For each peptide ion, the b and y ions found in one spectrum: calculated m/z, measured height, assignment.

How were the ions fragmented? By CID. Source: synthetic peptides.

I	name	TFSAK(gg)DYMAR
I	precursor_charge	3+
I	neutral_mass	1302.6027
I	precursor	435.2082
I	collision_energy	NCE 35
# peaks
175.119 / 20 [y1]
246.156 / 90 [y2]
249.123 / 220 [b2]
270.634 / 30 [y4++]
325.169 / 40 [b5++]
328.147 / 20 [y5++]
336.155 / 20 [b3]
377.197 / 210 [y3]
382.682 / 60 [b6++]
407.193 / 40 [b4]
449.216 / 100 [y6++]
464.214 / 50 [b7++]
484.735 / 50 [y7++]
528.251 / 999 [y8++]
529.734 / 30 [b8++]
540.260 / 90 [y4]
601.785 / 70 [y9++]
649.330 / 10 [b5]
655.287 / 80 [y5]
764.357 / 20 [b6]
$$$$

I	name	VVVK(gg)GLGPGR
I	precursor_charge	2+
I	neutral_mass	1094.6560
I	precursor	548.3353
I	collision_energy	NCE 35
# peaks
175.119 / 20 [y1]
199.144 / 100 [b2]
298.213 / 50 [b3]
299.190 / 10 [b5++]
329.193 / 230 [y3]
386.215 / 500 [y4]
399.733 / 150 [y7++]
449.267 / 999 [y8++]
499.299 / 190 [y5]
540.350 / 150 [b4]
556.320 / 609 [y6]
597.372 / 40 [b5]
710.456 / 280 [b6]
767.477 / 150 [b7]
798.458 / 250 [y7]
897.526 / 220 [y8]
921.552 / 20 [b9]
$$$$

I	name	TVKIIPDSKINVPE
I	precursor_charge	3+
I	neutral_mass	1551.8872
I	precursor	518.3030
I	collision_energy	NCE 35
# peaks
201.123 / 10 [b2]
245.113 / 440 [y2]
344.182 / 20 [y3]
384.237 / 20 [b7++]
393.721 / 20 [y7++]
427.753 / 10 [b8++]
442.302 / 30 [b4]
491.800 / 40 [b9++]
499.761 / 50 [y9++]
548.342 / 20 [b10++]
555.386 / 220 [b5]
556.303 / 60 [y10++]
605.364 / 60 [b11++]
652.439 / 10 [b6]
654.898 / 999 [b12++]
676.893 / 30 [y12++]
699.404 / 20 [y6]
703.424 / 60 [b13++]
767.466 / 20 [b7]
854.498 / 10 [b8]
$$$$

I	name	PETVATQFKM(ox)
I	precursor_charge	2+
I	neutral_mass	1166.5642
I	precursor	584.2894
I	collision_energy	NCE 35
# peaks
166.053 / 30 [y1]
227.103 / 330 [b2]
294.148 / 160 [y2]
328.150 / 270 [b3]
371.184 / 10 [y6++]
427.219 / 170 [b4]
441.217 / 310 [y3]
471.242 / 30 [y8++]
498.256 / 180 [b5]
501.766 / 40 [b9++]
535.763 / 30 [y9++]
569.275 / 200 [y4]
599.304 / 70 [b6]
670.323 / 679 [y5]
727.362 / 140 [b7]
741.360 / 999 [y6]
840.428 / 400 [y7]
874.430 / 180 [b8]
941.476 / 949 [y8]
1002.525 / 360 [b9]
1070.519 / 100 [y9]
$$$$

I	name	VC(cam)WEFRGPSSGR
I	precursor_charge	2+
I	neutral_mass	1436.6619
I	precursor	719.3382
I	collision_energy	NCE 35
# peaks
232.140 / 50 [y2]
260.106 / 170 [b2]
319.172 / 150 [y3]
358.694 / 30 [y7++]
406.204 / 30 [y4]
432.228 / 849 [y8++]
439.703 / 20 [b6++]
446.186 / 100 [b3]
468.213 / 10 [b7++]
496.749 / 70 [y9++]
503.257 / 280 [y5]
560.279 / 999 [y6]
575.228 / 120 [b4]
589.789 / 300 [y10++]
603.772 / 140 [b10++]
669.804 / 210 [y11++]
863.448 / 130 [y8]
878.398 / 480 [b6]
935.419 / 120 [b7]
992.491 / 40 [y9]
1032.472 / 40 [b8]
1119.504 / 160 [b9]
1178.570 / 70 [y10]
1206.536 / 50 [b10]
1263.557 / 170 [b11]
$$$$

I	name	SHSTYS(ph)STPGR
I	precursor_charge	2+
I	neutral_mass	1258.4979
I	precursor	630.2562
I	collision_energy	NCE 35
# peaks
225.098 / 999 [b2]
232.140 / 50 [y2]
259.140 / 10 [y5++]
312.130 / 260 [b3]
329.193 / 899 [y3]
413.178 / 90 [b4]
415.639 / 20 [b7++]
424.171 / 10 [y7++]
430.241 / 260 [y4]
474.695 / 10 [y8++]
514.690 / 60 [b9++]
517.273 / 450 [y5]
518.211 / 110 [y9++]
543.200 / 60 [b10++]
576.241 / 280 [b5]
586.740 / 420 [y10++]
684.271 / 230 [y6]
743.240 / 80 [b6]
830.272 / 100 [b7]
847.335 / 160 [y7]
931.319 / 200 [b8]
948.382 / 330 [y8]
1035.414 / 979 [y9]
1085.394 / 40 [b10]
$$$$

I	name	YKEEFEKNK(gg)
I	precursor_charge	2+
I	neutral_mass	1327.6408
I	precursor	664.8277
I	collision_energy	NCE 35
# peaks
261.156 / 210 [y1]
292.166 / 370 [b2]
316.672 / 10 [y4++]
375.199 / 310 [y2]
413.685 / 10 [b6++]
421.208 / 300 [b3]
503.294 / 440 [y3]
519.249 / 50 [y7++]
534.753 / 30 [b8++]
550.251 / 180 [b4]
583.296 / 410 [y8++]
632.336 / 400 [y4]
697.319 / 130 [b5]
779.405 / 549 [y5]
826.362 / 250 [b6]
908.447 / 470 [y6]
954.457 / 270 [b7]
1037.490 / 999 [y7]
1068.500 / 130 [b8]
$$$$

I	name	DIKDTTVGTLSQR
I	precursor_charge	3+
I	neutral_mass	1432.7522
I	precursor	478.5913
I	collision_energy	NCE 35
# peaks
175.119 / 30 [y1]
229.118 / 90 [b2]
252.150 / 40 [y4++]
303.178 / 210 [y2]
331.185 / 310 [y6++]
337.671 / 50 [b6++]
357.213 / 30 [b3]
380.719 / 80 [y7++]
387.206 / 180 [b7++]
390.210 / 999 [y3]
415.716 / 100 [b8++]
431.243 / 30 [y8++]
472.240 / 50 [b4]
503.294 / 210 [y4]
522.782 / 470 [b10++]
539.280 / 10 [y10++]
566.298 / 110 [b11++]
573.288 / 40 [b5]
603.328 / 90 [y11++]
604.341 / 110 [y5]
630.328 / 80 [b12++]
659.870 / 480 [y12++]
661.363 / 370 [y6]
674.336 / 480 [b6]
760.431 / 10 [y7]
773.404 / 320 [b7]
830.425 / 40 [b8]
931.473 / 40 [b9]
$$$$

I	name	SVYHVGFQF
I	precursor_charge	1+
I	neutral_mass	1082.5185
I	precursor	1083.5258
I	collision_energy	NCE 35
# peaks
441.213 / 20 [y3]
487.230 / 300 [b4]
586.298 / 679 [b5]
597.303 / 80 [y5]
643.320 / 180 [b6]
734.362 / 330 [y6]
790.388 / 689 [b7]
897.425 / 340 [y7]
918.447 / 999 [b8]
$$$$